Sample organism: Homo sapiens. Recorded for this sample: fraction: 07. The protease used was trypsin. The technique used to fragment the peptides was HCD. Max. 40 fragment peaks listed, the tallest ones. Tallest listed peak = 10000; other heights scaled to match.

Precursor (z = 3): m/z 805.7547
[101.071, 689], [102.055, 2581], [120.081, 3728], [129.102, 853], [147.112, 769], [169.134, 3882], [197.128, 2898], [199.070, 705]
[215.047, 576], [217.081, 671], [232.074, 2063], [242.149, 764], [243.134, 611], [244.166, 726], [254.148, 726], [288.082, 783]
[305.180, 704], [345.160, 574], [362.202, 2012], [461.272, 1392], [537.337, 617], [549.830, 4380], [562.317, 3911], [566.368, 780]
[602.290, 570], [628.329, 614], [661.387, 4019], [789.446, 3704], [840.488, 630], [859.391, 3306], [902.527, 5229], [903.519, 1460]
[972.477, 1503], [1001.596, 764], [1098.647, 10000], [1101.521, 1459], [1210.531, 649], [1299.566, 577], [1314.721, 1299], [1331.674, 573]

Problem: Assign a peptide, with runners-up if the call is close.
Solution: AC[Carbamidomethyl]LGSLQELESEPVIQVTVGSAK [very strong, 99%]

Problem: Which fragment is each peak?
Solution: 147.112 is y1 +K | 305.180 is y3 +SA | 362.202 is y4 +G | 461.272 is y5 +V | 562.317 is y6 +T | 661.387 is y7 +V | 789.446 is y8 +Q | 902.527 is y9 +I | 1001.596 is y10 +V | 1098.647 is y11 +P | 549.830 is y11++ | 1314.721 is y13 +SE | 232.074 is b2 +AC[Carbamidomethyl] | 345.160 is b3 +L | 602.290 is b6 +GSL | 859.391 is b8 +QE | 972.477 is b9 +L | 1101.521 is b10 +E | 129.102 is y1-H2O | 169.134 is PV-CO internal | 197.128 is PV internal | 199.070 is ES-H2O internal | 217.081 is ES internal | 242.149 is LQ internal | 243.134 is EL internal | 537.337 is PVIQV internal | 101.071 is Imm-Q | 102.055 is Imm-E